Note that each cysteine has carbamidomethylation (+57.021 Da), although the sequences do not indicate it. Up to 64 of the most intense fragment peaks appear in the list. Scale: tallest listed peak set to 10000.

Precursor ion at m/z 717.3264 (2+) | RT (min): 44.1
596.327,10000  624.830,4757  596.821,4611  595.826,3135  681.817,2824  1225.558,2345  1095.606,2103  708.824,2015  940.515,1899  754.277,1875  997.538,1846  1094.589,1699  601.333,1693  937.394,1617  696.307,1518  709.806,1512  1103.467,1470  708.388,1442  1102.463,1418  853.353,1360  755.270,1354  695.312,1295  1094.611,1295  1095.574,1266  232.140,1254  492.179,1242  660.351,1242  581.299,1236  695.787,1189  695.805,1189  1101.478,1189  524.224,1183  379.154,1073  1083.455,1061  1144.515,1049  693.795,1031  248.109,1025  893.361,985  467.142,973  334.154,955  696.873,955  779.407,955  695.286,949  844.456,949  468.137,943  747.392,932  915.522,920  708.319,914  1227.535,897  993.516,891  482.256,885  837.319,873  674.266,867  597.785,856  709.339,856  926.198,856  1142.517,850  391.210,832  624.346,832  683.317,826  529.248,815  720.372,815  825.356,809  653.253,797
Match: AHT[-18.0106]MTDDVTFWK (80%)
Precursor neutral mass: 1432.638 Da
Peak identities:
596.327,10000[unknown]  624.830,4757[unknown]  596.821,4611[unknown]  595.826,3135[unknown]  681.817,2824[y11^2]  1225.558,2345[y10]  1095.606,2103[unknown]  708.824,2015[p-NH3^2]  940.515,1899[unknown]  754.277,1875[b7]  997.538,1846[unknown]  1094.589,1699[unknown]  601.333,1693[unknown]  937.394,1617[unknown]  696.307,1518[unknown]  709.806,1512[unknown]  1103.467,1470[unknown]  708.388,1442[unknown]  1102.463,1418[unknown]  853.353,1360[b8]  755.270,1354[unknown]  695.312,1295[unknown]  1094.611,1295[unknown]  1095.574,1266[unknown]  232.140,1254[unknown]  492.179,1242[unknown]  660.351,1242[unknown]  581.299,1236[y4]  695.787,1189[unknown]  695.805,1189[unknown]  1101.478,1189[b10]  524.224,1183[b5]  379.154,1073[unknown]  1083.455,1061[b10-H2O]  1144.515,1049[unknown]  693.795,1031[unknown]  248.109,1025[unknown]  893.361,985[unknown]  467.142,973[unknown]  334.154,955[unknown]  696.873,955[unknown]  779.407,955[unknown]  695.286,949[unknown]  844.456,949[unknown]  468.137,943[unknown]  747.392,932[unknown]  915.522,920[unknown]  708.319,914[p-H2O^2]  1227.535,897[unknown]  993.516,891[unknown]  482.256,885[unknown]  837.319,873[unknown]  674.266,867[unknown]  597.785,856[unknown]  709.339,856[unknown]  926.198,856[unknown]  1142.517,850[y9]  391.210,832[unknown]  624.346,832[unknown]  683.317,826[unknown]  529.248,815[unknown]  720.372,815[unknown]  825.356,809[a8]  653.253,797[unknown]

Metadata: Species: Homo sapiens. The sample: material: esophagogastric junction tissue. The peptides come from proteins digested with trypsin. Run on autoflex.